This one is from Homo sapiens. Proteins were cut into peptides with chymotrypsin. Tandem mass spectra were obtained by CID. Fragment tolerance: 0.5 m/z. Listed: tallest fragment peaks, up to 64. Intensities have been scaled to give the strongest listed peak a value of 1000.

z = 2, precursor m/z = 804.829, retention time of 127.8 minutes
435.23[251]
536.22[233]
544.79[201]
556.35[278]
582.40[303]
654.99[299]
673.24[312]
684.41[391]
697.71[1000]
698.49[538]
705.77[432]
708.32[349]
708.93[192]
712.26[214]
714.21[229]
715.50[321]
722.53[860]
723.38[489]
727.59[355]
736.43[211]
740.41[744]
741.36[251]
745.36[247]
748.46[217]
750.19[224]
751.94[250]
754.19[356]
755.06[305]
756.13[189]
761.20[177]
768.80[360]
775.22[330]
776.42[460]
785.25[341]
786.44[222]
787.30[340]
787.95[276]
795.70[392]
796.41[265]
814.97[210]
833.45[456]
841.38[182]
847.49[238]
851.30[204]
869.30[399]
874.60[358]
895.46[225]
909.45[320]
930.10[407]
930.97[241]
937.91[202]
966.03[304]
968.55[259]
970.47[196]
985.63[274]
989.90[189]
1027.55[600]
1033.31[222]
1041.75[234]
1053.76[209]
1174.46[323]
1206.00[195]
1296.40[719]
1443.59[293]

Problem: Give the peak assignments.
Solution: y4 556.35 | y6 740.41 | y8 970.47 | y9 1027.55 | y10 1174.46 | b4 435.23 | b5 582.40 | b7 754.19 | b8 869.30 | b12 1296.40 | b13 1443.59 | b8-H2O 851.30 | p-H2O^2+ 795.70 | y6 iso1 741.36

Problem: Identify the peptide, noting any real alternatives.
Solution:
  DGFDFGDDPSDKFF: 99%

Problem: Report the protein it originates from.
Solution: Fibrinogen gamma chain (FGG, P02679), residues 317 to 330.

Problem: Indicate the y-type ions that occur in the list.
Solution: y4, y6, y8, y9 and y10.